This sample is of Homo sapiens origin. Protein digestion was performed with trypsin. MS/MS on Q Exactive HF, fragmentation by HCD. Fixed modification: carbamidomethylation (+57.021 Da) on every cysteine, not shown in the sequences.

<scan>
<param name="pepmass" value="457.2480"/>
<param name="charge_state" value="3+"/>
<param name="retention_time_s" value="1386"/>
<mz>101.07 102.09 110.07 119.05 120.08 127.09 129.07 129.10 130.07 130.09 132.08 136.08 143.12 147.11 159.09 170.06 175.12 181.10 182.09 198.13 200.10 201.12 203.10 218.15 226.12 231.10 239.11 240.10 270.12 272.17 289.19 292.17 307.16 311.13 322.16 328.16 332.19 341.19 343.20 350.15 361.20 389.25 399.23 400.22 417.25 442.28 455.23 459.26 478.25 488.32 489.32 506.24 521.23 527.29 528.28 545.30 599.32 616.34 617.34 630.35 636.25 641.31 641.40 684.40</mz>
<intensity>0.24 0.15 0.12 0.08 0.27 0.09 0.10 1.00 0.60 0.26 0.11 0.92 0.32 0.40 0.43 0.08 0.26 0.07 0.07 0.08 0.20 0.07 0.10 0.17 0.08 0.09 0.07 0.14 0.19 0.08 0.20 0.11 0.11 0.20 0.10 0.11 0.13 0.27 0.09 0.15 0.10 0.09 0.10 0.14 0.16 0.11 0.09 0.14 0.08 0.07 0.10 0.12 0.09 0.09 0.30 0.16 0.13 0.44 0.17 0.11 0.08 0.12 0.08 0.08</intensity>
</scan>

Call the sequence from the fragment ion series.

A precursor at m/z 457.2480 with charge 3+ means a neutral mass of 1368.722 Da.

Reading the y ions from the C-terminus, with water plus a proton (19.018) as the start:
y1 147.11: +128.09 = K
y2 218.15: +71.04 = A
y3 289.19: +71.04 = A
y4 417.25: +128.06 = Q
y5 545.30: +128.05 = Q
y6 616.34: +71.04 = A
What is left from the last y ion to MH+: 753.39 = residues not identified by this step

Beginning at a proton (1.007), read the b ions from the N-terminus:
b2 292.17: +291.16 = a gap that may be K + Y (this step gives no order)
b3 455.23: +163.06 = Y
b4 641.31: +186.08 = W

b 641.31 plus y 616.34 differs from the neutral mass plus two protons by 113.09 = L/I

Partial sequence: <291.16>YWLAQQAAK. Read L as L or I.

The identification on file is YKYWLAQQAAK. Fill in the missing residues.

YK accounts for the 291.16 gap (calc. 291.158).
Its calculated mass is 1368.719 Da, and the precursor gives 1368.722.

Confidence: 0.99
Fragment ions: y(1)-H2O = 129.10 | Y immonium = 136.08 | y(6) = 616.34 | W immonium = 159.09 | y(1) = 147.11 | y(5)-NH3 = 528.28 | y(1)-NH3 = 130.09 | Q immonium = 101.07 | y(3) = 289.19 | y(2) = 218.15 | y(5) = 545.30 | y(4) = 417.25 | y(4)-NH3 = 400.22 | y(6)-NH3 = 599.32 | b(4) = 641.31 | internal AQQ = 328.16 | b(2) = 292.17 | b(3) = 455.23 | internal KYW = 478.25 | y(2)-NH3 = 201.12